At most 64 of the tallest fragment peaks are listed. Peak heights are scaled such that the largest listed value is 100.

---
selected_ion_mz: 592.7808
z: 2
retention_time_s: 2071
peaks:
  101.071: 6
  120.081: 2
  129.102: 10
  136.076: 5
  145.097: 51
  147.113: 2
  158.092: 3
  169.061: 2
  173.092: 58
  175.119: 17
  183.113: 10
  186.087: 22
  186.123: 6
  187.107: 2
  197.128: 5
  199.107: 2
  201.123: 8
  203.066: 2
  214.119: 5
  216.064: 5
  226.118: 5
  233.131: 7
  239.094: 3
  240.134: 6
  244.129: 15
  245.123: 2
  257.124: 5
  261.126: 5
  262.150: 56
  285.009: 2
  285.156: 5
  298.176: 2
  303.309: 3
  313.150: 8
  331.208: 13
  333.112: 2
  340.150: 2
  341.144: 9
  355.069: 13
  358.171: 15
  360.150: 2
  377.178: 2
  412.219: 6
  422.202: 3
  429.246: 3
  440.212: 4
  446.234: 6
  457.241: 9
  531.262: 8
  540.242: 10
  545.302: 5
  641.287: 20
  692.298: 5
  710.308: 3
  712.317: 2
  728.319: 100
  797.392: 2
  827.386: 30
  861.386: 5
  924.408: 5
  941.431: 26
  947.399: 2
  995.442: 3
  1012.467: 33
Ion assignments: 175.119 = y1, 262.150 = y2, 377.178 = y3, 540.242 = y4, 641.287 = y5, 728.319 = y6, 827.386 = y7, 941.431 = y8, 1012.467 = y9, 173.092 = b2, 244.129 = b3, 358.171 = b4, 457.241 = b5, 158.092 = y1-NH3, 245.123 = y2-NH3, 360.150 = y3-NH3, 710.308 = y6-H2O, 924.408 = y8-NH3, 995.442 = y9-NH3, 226.118 = b3-H2O, 341.144 = b4-NH3, 440.212 = b5-NH3, 145.097 = a2, 429.246 = a5, 186.087 = int(AN), 186.123 = int(NV-CO), 187.107 = int(VS), 203.066 = int(DS), 214.119 = int(NV), 257.124 = int(AAN), 285.156 = int(ANV), 136.076 = imm Y
Match: TAANVSTYDSR
Confidence: high, 99%
Mods: none
Chemical formula: C48H77N15O20
Precursor error: +0.1 ppm
Matched intensity: 76%
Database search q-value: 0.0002
Order not shown by the fragments: T1-A2

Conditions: Digested with trypsin. The experiment used Q Exactive HF as its mass spectrometer.